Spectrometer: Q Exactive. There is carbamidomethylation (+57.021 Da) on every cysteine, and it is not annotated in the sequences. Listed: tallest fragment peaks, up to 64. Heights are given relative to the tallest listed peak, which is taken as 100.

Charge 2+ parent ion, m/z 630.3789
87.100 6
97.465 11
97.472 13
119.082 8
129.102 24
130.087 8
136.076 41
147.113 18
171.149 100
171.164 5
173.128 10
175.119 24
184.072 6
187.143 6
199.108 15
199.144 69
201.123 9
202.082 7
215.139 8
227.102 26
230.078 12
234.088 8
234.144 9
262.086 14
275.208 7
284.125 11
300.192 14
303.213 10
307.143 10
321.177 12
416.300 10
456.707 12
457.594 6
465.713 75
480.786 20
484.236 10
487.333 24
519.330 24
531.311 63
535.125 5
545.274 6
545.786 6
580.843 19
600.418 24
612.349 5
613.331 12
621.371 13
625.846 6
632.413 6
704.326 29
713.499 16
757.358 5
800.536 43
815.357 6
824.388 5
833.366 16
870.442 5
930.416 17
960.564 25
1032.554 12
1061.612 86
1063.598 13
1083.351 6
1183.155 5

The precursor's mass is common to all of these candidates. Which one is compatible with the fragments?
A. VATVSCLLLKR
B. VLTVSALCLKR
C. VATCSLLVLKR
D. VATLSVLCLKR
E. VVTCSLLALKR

Option: E; peptide: VVTCSLLALKR. Count the b and y ions that match: 4 for A, 4 for B, 4 for C, 4 for D and 14 for E.

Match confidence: 99%
Peak labels: a2 at 171.149; internal VT-CO at 173.128; y1 at 175.119; b2 at 199.144; internal VT at 201.123; internal TC-CO at 234.088; internal TC at 262.086; b3 at 300.192; y2 at 303.213; y3 at 416.300; y8++ at 480.786; y4 at 487.333; y9++ at 531.311; y10++ at 580.843; y5 at 600.418; p-H2O++ at 621.371; y6 at 713.499; y7 at 800.536; y8 at 960.564; y9 at 1061.612